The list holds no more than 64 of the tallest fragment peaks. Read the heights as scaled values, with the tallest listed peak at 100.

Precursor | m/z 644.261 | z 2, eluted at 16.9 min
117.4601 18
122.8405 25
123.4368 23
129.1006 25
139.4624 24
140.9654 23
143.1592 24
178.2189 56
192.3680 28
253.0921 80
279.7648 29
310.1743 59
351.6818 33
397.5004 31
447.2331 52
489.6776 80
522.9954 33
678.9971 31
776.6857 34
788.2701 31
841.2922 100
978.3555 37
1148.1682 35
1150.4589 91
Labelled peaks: [(129.10, "y1-H2O"), (253.09, "b2"), (310.17, "y2"), (447.23, "y3"), (489.68, "b8++"), (841.29, "b7"), (978.36, "b8"), (1150.46, "y9")]
Candidates, best first:
1) HDEDDTQHYK	90%
Elemental formula: C53H74N16O22
Monoisotopic mass: 1286.5164 Da
Matched intensity: 52%
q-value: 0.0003

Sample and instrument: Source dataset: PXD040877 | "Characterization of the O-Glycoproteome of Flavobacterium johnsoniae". The sample was obtained from Flavobacterium johnsoniae UW101. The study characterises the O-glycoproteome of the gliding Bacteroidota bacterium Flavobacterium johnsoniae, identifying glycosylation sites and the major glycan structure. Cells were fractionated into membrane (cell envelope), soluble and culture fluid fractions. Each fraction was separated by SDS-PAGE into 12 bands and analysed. The enzyme used for digestion was trypsin. Acquisition was done on Orbitrap Fusion Lumos.